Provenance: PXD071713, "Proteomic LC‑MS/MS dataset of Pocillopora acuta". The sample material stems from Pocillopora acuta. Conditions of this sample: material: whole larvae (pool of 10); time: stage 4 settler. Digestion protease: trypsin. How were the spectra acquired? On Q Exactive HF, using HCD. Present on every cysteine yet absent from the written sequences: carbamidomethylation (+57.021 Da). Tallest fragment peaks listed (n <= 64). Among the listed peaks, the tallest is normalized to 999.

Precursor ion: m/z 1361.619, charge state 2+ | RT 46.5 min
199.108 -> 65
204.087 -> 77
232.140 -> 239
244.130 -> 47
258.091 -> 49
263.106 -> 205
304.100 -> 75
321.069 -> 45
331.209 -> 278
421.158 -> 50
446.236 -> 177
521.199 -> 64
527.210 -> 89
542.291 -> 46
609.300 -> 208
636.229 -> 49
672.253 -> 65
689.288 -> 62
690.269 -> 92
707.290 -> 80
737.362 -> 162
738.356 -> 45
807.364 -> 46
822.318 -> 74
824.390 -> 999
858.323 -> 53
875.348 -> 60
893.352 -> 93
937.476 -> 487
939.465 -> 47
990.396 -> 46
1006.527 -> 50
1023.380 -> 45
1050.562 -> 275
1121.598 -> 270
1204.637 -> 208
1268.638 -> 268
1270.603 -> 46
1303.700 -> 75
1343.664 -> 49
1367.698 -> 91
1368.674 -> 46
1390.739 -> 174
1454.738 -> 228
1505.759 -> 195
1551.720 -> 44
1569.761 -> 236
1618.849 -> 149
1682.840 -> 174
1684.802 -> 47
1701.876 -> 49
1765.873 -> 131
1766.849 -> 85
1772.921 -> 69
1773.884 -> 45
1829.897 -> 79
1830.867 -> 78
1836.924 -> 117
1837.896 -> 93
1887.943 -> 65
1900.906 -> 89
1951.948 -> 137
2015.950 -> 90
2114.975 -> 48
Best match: SVGADNYDAM(ox)LDSVM(ox)ALISQYDVGR
Confidence: 99%
Other candidates: none
Formula: C114H180N30O43S2
Theoretical neutral mass: 2721.2262 Da
Intensity explained: 78%
Bonds covered: 18 of 24
Order not fixed by the main ion series: S1-G3, A4-Y7, G24-R25
Peaks accounted for: y2+ +GR 232.140, y3+ +V 331.209, y4+ +D 446.236, y5+ +Y 609.300, y6+ +Q 737.362, y7+ +S 824.390, y8+ +I 937.476, y9+ +L 1050.562, y10+ +A 1121.598, y11+ +M(ox) 1268.638, y12+ +V 1367.698, y13+ +S 1454.738, y14+ +D 1569.761, y15+ +L 1682.840, y16+ +M(ox) 1829.897, y17+ +A 1900.906, y18+ +D 2015.950, b3+ +SVG 244.130, b7+ 707.290, b8+ +D 822.318, b9+ +A 893.352, y7-NH3+ 807.364, y11-CH4SO+ 1204.637, y12-CH4SO+ 1303.700, y13-CH4SO+ 1390.739, y14-CH4SO+ 1505.759, y15-CH4SO+ 1618.849, y16-CH4SO+ 1765.873, y17-CH4SO+ 1836.924, y18-CH4SO+ 1951.948, b6-NH3+ 527.210, b7-H2O+ 689.288, b7-NH3+ 690.269, b9-H2O+ 875.348, b10-NH3+ 1023.380